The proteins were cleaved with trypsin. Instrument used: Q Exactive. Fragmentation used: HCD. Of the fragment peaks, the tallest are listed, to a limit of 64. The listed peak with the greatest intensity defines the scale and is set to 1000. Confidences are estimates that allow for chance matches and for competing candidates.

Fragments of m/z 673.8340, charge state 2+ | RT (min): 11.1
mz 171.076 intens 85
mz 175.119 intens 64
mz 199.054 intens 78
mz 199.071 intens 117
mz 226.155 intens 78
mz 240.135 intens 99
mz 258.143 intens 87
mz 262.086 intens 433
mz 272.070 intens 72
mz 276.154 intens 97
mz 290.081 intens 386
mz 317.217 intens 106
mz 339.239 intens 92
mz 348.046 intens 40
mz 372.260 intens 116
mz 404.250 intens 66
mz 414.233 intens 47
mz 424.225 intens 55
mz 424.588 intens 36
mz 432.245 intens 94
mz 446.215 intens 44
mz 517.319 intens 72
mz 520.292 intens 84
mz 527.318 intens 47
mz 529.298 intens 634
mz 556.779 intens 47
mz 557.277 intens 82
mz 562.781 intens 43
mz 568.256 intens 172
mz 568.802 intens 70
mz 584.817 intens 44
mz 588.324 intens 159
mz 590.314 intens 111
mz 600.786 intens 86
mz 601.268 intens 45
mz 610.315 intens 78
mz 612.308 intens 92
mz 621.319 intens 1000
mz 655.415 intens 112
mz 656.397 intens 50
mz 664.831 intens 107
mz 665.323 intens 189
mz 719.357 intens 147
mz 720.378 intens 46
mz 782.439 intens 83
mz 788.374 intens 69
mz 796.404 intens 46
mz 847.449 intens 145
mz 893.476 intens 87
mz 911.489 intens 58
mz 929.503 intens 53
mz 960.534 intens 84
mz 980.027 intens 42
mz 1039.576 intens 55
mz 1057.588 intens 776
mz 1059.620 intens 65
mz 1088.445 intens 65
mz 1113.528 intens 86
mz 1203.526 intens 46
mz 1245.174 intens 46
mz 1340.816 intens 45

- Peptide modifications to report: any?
  Yes, the peptide bears carbamidomethylation on C1.

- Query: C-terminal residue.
  The residue is lysine (K).

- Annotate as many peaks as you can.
  y2-H2O	258.143
a2	262.086
b2-H2O	272.070
y2	276.154
b2	290.081
int PLK	339.239
y3	404.250
y7^2+	424.225
y9-H2O^2+	520.292
y9^2+	529.298
y10-H2O^2+	584.817
y5	590.314
b10^2+	600.786
p-H2O^2+	664.831
p-NH3^2+	665.323
y6	719.357
y7	847.449
y8	960.534
y9-H2O	1039.576
y9	1057.588

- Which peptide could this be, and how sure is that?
  C[Carbamidomethyl]EPLKEGEKEK (99%)

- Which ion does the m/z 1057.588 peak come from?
  The peak at m/z 1057.588 comes from y9, that is, the last 9 residues (PLKEGEKEK), charge 1+.

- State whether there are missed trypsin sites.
  Cleavage was missed after K5 and K9, for a total of 2.

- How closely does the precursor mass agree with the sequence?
  Since the calculated m/z is 673.8347, the error works out to -1.0 ppm.